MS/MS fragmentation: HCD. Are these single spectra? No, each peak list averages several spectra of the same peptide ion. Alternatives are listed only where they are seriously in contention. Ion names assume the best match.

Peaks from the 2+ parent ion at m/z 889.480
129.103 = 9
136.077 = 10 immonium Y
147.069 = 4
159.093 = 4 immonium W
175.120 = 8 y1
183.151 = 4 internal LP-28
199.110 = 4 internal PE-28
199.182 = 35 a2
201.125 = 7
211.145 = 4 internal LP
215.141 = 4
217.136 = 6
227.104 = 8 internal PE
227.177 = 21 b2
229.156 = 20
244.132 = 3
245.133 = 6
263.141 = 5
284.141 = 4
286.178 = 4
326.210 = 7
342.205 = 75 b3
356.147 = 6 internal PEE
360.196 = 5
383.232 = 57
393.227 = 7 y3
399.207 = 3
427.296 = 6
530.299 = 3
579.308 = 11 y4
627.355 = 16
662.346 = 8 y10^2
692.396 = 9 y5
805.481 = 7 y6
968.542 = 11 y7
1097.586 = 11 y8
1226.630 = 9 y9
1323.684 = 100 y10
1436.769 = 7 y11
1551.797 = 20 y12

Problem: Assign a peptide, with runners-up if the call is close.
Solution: LIDLPEEYLLWFAR (prob. 0.99)